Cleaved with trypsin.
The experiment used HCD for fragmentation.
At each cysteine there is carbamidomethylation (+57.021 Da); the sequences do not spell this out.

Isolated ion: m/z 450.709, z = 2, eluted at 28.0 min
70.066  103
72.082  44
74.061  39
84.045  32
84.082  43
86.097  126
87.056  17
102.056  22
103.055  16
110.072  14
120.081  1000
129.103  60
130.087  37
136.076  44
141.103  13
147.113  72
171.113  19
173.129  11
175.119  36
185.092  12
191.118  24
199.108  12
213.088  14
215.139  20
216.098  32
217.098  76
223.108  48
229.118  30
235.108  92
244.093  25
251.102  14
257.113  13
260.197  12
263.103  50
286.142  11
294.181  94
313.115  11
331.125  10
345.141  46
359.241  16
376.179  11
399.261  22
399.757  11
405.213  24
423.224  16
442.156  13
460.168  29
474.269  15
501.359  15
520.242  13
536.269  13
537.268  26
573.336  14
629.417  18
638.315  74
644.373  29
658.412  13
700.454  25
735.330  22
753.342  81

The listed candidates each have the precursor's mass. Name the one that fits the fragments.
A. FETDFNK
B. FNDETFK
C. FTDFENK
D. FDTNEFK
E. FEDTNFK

Answer: D
b and y ions matched in the spectrum: 2 for A, 3 for B, 3 for C, 7 for D and 3 for E.

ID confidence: near certain
Annotation:
120.081  imm. F
294.181  y2
235.108  a2
753.342  y6
638.315  y5
147.113  y1
129.103  y1-H2O
263.103  b2
345.141  internal TNE
84.082  imm. K-NH3
74.061  imm. T
130.087  y1-NH3
216.098  internal TN
84.045  imm. E-H2O
460.168  internal DTNE
537.268  y4
244.093  internal NE
405.213  y3-H2O
102.056  imm. E
735.330  y6-H2O
87.056  imm. N
423.224  y3
520.242  y4-NH3
313.115  internal DTN-H2O
331.125  internal DTN